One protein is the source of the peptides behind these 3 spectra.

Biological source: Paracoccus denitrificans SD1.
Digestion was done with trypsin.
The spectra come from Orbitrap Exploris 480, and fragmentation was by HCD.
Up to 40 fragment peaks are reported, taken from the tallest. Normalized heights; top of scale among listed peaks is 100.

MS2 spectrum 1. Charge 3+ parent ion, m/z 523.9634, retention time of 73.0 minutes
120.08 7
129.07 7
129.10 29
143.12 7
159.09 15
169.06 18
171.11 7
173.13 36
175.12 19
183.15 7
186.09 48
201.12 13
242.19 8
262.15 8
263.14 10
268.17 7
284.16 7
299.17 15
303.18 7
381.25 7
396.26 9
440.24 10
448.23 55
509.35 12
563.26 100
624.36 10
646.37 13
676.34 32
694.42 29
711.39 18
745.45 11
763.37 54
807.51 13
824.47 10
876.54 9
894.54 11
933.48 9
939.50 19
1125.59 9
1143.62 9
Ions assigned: 143.12 internal-LG-CO | 159.09 imm(W) | 169.06 b2-NH3 | 171.11 internal-LG | 173.13 internal-LS-CO | 175.12 y1 | 186.09 b2 | 201.12 internal-LS | 242.19 internal-LK | 262.15 y2 | 268.17 internal-PLG | 299.17 b3 | 381.25 internal-PLGL | 396.26 internal-KPLG | 448.23 y3 | 563.26 y4 | 676.34 y5 | 694.42 b7 | 763.37 y6 | 807.51 b8 | 894.54 b9 | 933.48 y8 | 1143.62 y10
Match: GQLKPLGLSIDWSR
Estimated confidence: 99%
Runners-up: n/a

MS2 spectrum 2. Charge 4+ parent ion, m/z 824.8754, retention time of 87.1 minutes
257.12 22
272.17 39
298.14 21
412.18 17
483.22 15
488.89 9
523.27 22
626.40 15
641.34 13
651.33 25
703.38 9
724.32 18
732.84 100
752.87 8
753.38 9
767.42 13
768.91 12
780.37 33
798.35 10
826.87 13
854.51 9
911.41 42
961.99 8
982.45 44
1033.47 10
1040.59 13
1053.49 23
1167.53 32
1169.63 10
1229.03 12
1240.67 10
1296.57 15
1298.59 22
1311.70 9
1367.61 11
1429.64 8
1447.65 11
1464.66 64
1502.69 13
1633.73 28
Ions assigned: 257.12 b3 | 272.17 y2 | 298.14 internal-PAE | 412.18 internal-PAEN | 483.22 y9-NH3^2 | 488.89 y14^3 | 523.27 y5 | 651.33 y6 | 703.38 b7 | 724.32 y14-NH3^2 | 732.84 y14^2 | 780.37 y7 | 798.35 y15^2 | 826.87 y16^2 | 911.41 y8 | 982.45 y9 | 1053.49 y10 | 1167.53 y11 | 1229.03 y23^2 | 1296.57 y12 | 1367.61 y13 | 1464.66 y14
Match: AQGFSVLHPMGWDAFGMPAENAAMEQGGHPR
Estimated confidence: 99%
Runners-up: n/a

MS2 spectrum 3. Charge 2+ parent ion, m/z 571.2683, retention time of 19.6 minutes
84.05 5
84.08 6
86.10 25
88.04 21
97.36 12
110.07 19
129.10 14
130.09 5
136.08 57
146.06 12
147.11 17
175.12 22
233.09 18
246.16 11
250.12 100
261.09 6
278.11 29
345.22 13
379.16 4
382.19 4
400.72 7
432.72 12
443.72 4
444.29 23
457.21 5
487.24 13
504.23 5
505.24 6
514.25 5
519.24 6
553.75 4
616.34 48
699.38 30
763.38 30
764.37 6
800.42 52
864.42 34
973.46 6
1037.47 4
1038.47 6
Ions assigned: 88.04 imm(D) | 136.08 imm(Y) | 175.12 y1 | 246.16 y2 | 250.12 a2 | 261.09 b2-NH3 | 278.11 b2 | 345.22 y3 | 379.16 b3 | 382.19 y7^2 | 400.72 y8-CH4SO^2 | 432.72 y8^2 | 444.29 y4 | 505.24 y9-H2O^2 | 514.25 y9^2 | 616.34 y6 | 699.38 y7-CH4SO | 763.38 y7 | 800.42 y8-CH4SO | 864.42 y8
Match: NYTM(ox)GDVVAR
Estimated confidence: 99%
Runners-up: n/a

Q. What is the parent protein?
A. Leucine--tRNA ligase (leuS, A1B5Q5).

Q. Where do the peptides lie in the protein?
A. NYTMGDVVAR (52-61), AQGFSVLHPMGWDAFGMPAENAAMEQGGHPR (65-95), GQLKPLGLSIDWSR (107-120).

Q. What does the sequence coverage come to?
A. covered=55; length=844 residues; coverage=7%